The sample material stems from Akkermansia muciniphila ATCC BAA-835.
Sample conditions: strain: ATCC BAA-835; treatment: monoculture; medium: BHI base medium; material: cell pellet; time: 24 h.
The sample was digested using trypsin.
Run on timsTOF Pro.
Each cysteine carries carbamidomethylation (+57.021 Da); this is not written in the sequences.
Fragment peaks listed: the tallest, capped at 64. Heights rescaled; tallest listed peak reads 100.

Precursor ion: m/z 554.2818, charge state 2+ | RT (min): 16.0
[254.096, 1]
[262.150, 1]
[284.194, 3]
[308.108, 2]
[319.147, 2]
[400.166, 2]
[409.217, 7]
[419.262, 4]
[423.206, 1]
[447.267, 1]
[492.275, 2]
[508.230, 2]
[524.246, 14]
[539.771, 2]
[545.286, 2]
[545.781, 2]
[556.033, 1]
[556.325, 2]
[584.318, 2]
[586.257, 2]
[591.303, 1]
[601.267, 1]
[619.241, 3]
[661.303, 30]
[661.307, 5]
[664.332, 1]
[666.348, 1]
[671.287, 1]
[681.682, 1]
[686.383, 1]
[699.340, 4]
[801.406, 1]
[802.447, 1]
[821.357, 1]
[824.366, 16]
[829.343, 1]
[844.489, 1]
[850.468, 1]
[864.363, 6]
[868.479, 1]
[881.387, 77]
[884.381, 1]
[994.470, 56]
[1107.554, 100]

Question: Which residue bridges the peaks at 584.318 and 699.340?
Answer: The step is 115.022; aspartate (D) has residue mass 115.027 and matches it.

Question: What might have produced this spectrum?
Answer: ILGYHDFSR (99%)

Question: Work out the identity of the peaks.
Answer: {"262.150": "y2", "284.194": "b3", "409.217": "y3", "524.246": "y4", "556.325": "a5", "584.318": "b5", "661.307": "y5", "699.340": "b6", "824.366": "y6", "864.363": "y7-NH3", "881.387": "y7", "994.470": "y8", "1107.554": "parent"}

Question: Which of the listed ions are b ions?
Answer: b3, b5 and b6.

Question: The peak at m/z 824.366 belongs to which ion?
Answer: Identity of m/z 824.366: y6 - the last 6 residues (YHDFSR), charge 1+.

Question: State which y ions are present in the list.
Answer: y2, y3, y4, y5, y6, y7 and y8.

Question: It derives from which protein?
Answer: Polysaccharide deacetylase (Amuc_1616, B2ULZ2), residues 132 to 140.